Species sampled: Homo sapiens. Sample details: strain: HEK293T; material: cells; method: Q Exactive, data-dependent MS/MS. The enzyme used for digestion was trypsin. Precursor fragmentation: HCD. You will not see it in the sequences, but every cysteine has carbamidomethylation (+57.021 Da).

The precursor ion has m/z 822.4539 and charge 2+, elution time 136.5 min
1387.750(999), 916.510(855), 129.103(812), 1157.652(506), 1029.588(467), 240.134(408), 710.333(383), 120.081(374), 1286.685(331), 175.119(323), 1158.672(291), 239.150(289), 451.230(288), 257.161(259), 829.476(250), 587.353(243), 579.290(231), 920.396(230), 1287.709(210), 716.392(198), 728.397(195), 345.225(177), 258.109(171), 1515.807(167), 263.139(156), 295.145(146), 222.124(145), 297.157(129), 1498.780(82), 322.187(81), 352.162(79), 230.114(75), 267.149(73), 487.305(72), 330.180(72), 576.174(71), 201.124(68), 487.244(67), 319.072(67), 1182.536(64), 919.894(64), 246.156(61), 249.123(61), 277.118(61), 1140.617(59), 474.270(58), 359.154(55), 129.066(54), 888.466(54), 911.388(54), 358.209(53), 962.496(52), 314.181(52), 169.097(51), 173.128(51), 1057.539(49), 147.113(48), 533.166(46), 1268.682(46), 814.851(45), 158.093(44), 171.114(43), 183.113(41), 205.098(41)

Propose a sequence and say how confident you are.
1) KQTEQLSLELEVAR (0.99)

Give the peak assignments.
175.119 y(1), 246.156 y(2), 345.225 y(3), 474.270 y(4), 587.353 y(5), 716.392 y(6), 829.476 y(7), 916.510 y(8), 1029.588 y(9), 1157.652 y(10), 1286.685 y(11), 1387.750 y(12), 1515.807 y(13), 257.161 b(2), 358.209 b(3), 487.244 b(4), 728.397 b(6), 1057.539 b(9), 158.093 y(1)-NH3, 1140.617 y(10)-NH3, 1268.682 y(11)-H2O, 1498.780 y(13)-NH3, 239.150 b(2)-H2O, 240.134 b(2)-NH3, 171.114 internal VA, 173.128 internal LS-CO, 183.113 internal LS-H2O, 201.124 internal LS, 230.114 internal QT, 258.109 internal EQ, 359.154 internal QTE

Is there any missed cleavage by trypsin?
Total missed: 1 (after K1).

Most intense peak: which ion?
The peak at m/z 1387.750 is assigned to y(12), which represents the last 12 residues (TEQLSLELEVAR), charge 1+.

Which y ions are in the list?
y1, y2, y3, y4, y5, y6, y7, y8, y9, y10, y11, y12 and y13.